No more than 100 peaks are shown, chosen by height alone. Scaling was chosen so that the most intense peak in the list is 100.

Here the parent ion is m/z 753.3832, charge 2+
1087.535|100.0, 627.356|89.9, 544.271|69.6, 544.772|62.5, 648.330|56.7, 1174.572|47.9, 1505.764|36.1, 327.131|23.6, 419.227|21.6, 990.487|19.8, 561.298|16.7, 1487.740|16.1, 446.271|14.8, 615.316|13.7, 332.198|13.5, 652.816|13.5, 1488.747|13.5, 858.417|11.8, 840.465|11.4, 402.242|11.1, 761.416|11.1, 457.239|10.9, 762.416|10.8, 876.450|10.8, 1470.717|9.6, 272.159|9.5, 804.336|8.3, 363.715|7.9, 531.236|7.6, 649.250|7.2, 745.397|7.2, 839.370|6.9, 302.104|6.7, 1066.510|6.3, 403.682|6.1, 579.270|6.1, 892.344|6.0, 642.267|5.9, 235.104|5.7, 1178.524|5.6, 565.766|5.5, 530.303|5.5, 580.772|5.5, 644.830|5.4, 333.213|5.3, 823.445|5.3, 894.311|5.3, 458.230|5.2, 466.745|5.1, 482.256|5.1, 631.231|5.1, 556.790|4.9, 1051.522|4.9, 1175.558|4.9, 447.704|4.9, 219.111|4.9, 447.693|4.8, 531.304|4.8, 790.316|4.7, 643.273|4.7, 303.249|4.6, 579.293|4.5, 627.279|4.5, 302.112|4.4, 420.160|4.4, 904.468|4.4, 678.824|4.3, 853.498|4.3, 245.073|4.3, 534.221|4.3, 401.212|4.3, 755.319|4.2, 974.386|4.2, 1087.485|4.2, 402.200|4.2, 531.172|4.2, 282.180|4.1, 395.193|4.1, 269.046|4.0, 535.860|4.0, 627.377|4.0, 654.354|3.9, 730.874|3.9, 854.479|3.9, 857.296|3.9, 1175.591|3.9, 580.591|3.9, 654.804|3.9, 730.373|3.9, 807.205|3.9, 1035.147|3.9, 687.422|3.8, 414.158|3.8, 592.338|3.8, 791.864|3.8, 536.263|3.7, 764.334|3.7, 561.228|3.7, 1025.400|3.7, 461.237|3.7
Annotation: 219.111 -> int. AF | 272.159 -> int. LTG | 327.131 -> int. PND | 332.198 -> b3 | 401.212 -> b4-H2O | 414.158 -> int. SPND | 419.227 -> b4 | 446.271 -> y4 | 544.271 -> y10(2+) | 544.772 -> y10(2+) M+1 | 561.298 -> y5 | 579.270 -> y11-NH3(2+) | 642.267 -> int. PNDISD | 643.273 -> int. PNDISD M+1 | 648.330 -> y6 | 652.816 -> y12-NH3(2+) | 761.416 -> y7 | 762.416 -> y7 M+1 | 858.417 -> y8-H2O | 876.450 -> y8 | 990.487 -> y9 | 1087.535 -> y10 | 1174.572 -> y11 | 1505.764 -> p
Candidate: LAFSPNDISDLTGR (confidence 99%)
Elemental formula: C65H104N18O23 | Theoretical neutral mass: 1504.7522 Da | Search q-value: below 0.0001 | Order not fixed by the main ion series: L1-F3, L11-R14

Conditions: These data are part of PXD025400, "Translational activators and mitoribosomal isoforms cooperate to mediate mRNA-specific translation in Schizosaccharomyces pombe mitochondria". The sample was sourced from Schizosaccharomyces pombe 927. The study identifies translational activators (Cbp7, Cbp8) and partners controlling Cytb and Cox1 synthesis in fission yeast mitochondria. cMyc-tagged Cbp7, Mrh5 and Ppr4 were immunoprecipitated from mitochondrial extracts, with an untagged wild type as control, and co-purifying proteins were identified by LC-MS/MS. Experimental condition: material: mitochondria; extract: anti-cMyc immunoprecipitate. Proteins were subjected to digestion with trypsin. Instrument for these spectra: timsTOF Pro.